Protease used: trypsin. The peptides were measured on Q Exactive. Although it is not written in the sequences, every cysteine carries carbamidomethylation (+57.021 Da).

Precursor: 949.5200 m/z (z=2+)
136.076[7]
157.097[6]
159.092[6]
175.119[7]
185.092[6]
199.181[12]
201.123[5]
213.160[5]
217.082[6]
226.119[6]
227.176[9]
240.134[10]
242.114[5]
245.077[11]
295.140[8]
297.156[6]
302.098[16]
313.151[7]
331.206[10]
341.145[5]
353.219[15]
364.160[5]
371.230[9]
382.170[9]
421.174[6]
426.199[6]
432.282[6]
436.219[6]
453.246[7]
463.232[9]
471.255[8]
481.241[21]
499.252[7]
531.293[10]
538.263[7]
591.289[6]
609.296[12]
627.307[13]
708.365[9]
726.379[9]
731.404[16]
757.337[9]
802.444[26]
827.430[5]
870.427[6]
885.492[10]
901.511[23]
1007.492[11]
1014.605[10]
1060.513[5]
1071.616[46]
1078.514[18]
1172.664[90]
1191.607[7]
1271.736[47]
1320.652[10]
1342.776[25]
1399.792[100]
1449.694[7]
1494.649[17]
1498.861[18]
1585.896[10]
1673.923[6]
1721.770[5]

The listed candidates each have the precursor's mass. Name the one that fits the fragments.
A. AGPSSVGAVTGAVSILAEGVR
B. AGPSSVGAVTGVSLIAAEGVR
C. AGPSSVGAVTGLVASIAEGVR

Option C: AGPSSVGAVTGLVASIAEGVR. Counting the matched b and y ions gives 18 for A, 18 for B and 20 for C.

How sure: firm
Peak assignments: 175.119 is y1+ +R, 331.206 is y3+ +GV, 531.293 is y5+ +AE, 731.404 is y7+ +SI, 802.444 is y8+ +A, 901.511 is y9+ +V, 1071.616 is y11+ +GL, 1172.664 is y12+ +T, 1271.736 is y13+ +V, 1342.776 is y14+ +A, 1399.792 is y15+ +G, 1498.861 is y16+ +V, 1585.896 is y17+ +S, 885.492 is y19++ +PS, 226.119 is b3+ +AGP, 313.151 is b4+ +S, 499.252 is b6+ +SV, 627.307 is b8+ +GA, 726.379 is b9+ +V, 827.430 is b10+ +T, 295.140 is b4-H2O+, 382.170 is b5-H2O+, 481.241 is b6-H2O+, 538.263 is b7-H2O+, 609.296 is b8-H2O+, 708.365 is b9-H2O+, 471.255 is a6+, 157.097 is int VG, 185.092 is int PS, 201.123 is int VT, 213.160 is int LV, 242.114 is int GPS, 371.230 is int VTGL